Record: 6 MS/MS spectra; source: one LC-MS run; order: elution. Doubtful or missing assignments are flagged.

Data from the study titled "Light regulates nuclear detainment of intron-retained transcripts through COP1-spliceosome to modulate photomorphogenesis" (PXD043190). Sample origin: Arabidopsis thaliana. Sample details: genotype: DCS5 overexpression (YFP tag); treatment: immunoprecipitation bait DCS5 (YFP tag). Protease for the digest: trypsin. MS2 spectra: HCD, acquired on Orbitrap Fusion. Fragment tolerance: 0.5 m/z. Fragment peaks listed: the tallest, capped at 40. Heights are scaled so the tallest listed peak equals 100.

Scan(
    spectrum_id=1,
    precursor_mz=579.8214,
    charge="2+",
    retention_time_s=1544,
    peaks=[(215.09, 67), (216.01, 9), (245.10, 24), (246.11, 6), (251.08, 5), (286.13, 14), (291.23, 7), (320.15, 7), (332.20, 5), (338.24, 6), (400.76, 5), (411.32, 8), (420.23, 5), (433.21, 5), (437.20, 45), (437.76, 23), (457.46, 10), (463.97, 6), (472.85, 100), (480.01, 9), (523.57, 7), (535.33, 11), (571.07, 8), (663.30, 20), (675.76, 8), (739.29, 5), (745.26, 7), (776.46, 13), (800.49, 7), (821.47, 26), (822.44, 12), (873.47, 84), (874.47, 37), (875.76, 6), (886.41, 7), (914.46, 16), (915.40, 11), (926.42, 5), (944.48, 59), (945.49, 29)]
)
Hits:
#1 TIAPIKDESGK (prob. 0.99)
Annotated peaks:
472.85 → y9^2
873.47 → y8
215.09 → b2
944.48 → y9
437.20 → y8^2
874.47 → y8 isotope
945.49 → y9 isotope
663.30 → y6
286.13 → b3
776.46 → y7
535.33 → y5
291.23 → y3
739.29 → b7
332.20 → y6^2
926.42 → y9-H2O
420.23 → y4

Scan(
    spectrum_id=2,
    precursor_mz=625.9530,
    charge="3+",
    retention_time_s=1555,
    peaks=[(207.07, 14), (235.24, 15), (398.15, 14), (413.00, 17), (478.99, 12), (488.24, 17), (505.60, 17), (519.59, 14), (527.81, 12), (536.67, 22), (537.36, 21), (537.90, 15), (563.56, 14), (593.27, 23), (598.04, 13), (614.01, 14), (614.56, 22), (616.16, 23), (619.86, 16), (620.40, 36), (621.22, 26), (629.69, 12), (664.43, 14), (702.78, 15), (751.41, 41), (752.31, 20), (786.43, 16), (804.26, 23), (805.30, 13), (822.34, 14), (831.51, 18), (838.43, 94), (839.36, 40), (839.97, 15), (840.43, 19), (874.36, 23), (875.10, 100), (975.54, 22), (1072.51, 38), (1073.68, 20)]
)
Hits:
#1 KSEEGDGTPHSSASPFSR (prob. 0.90)
Annotated peaks:
838.43 → y8
751.41 → y7
839.36 → y8 isotope
1072.51 → y10
616.16 → y12^2
593.27 → y5
804.26 → b8
874.36 → y17^2
975.54 → y9
536.67 → y10^2
1073.68 → y10 isotope
752.31 → y7 isotope
488.24 → y9^2 or y4-H2O
786.43 → b8-H2O
563.56 → b11^2
664.43 → y6
519.59 → b10^2
805.30 → b8 isotope
527.81 → y10-H2O^2

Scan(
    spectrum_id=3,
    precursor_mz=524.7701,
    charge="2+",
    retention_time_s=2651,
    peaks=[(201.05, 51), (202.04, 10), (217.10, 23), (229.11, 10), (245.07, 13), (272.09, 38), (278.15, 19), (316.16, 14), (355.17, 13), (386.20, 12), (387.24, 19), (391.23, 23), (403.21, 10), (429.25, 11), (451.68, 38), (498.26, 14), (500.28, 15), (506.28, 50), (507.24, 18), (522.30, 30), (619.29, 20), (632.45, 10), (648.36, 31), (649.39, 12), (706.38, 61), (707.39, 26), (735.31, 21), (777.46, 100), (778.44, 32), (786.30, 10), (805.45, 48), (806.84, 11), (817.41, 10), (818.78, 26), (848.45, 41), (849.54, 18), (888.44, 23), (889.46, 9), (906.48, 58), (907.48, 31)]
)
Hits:
#1 AAEASIDLMK (prob. 0.99)
Annotated peaks:
777.46 → y7
706.38 → y6
906.48 → y8
506.28 → y4
272.09 → b3
778.44 → y7 isotope
907.48 → y8 isotope
707.39 → y6 isotope
888.44 → y8-H2O
391.23 → y3
619.29 → y5
278.15 → y2
507.24 → y4 isotope

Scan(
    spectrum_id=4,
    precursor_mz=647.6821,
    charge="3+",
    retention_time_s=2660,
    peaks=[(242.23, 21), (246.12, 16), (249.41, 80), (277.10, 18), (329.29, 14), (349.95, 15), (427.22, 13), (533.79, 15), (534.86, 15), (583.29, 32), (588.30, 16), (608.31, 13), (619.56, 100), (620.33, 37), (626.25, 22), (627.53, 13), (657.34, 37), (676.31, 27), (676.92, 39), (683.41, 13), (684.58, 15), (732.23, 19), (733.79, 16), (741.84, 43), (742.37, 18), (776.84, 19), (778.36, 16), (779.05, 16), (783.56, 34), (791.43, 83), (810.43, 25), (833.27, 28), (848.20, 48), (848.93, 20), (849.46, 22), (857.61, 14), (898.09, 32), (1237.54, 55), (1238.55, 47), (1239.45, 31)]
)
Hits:
#1 IYADLKPPTSPTPASTGPK (prob. 0.70)
#2 other (prob. 0.30)
Annotated peaks:
619.56 → y13^2
1237.54 → y13
1238.55 → y13 isotope
657.34 → y7
898.09 → b18^2
583.29 → b11-H2O^2
833.27 → y17^2
676.31 → a6
849.46 → b17^2
277.10 → b2
329.29 → y7^2
683.41 → y14^2

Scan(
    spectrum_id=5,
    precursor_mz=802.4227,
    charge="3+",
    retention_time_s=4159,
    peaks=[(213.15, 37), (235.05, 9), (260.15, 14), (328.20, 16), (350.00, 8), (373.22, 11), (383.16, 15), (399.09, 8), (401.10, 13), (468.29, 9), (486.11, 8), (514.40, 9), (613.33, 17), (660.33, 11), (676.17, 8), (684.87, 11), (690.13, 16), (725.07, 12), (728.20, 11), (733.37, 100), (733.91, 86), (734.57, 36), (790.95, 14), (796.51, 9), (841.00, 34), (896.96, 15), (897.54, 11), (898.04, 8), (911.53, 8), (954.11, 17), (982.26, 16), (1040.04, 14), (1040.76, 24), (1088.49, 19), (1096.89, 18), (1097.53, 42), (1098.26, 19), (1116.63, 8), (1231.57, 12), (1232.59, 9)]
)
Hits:
#1 VLDN[Deamidated]GLLVDPHDQQSISEALLK (prob. 0.98)
Annotated peaks:
733.37 → y13^2
1097.53 → y20^2
213.15 → b2
1088.49 → y20-NH3^2 or y20-H2O^2
613.33 → b6
982.26 → y18^2
328.20 → b3
896.96 → y16^2
1040.04 → y19^2
260.15 → y2
790.95 → y14^2
1231.57 → y11
684.87 → y12^2
373.22 → y3
660.33 → y6
1232.59 → y11 isotope
796.51 → precursor-H2O^3
1116.63 → y10

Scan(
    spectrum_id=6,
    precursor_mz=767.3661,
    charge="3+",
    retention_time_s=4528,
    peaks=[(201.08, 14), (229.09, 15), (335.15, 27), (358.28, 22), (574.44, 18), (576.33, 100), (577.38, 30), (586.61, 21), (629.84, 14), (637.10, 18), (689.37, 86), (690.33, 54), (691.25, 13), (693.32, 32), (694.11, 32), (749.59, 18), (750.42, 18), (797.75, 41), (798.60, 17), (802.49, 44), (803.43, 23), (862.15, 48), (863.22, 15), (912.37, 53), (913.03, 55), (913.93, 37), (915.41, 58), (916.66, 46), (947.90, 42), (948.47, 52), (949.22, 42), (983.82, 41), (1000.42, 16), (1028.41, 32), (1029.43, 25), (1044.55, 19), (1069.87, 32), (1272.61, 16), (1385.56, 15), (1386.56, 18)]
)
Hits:
#1 YGNAATEGEIPMELLLGQSER + a sodium ion in place of a proton (+21.982 Da) (site open) (prob. 0.90)
Annotated peaks:
576.33 → y5
689.37 → y6
915.41 → b9 or y8
912.37 → y16^2
862.15 → y15^2
802.49 → y7
947.90 → y17^2
797.75 → y14^2
983.82 → y18^2
693.32 → b13^2 or y12^2
1028.41 → b10
577.38 → y5 isotope
335.15 → b3
1029.43 → b10 isotope
803.43 → y7 isotope
1044.55 → y9
637.10 → y11^2
1272.61 → y11
1000.42 → a10
1385.56 → b13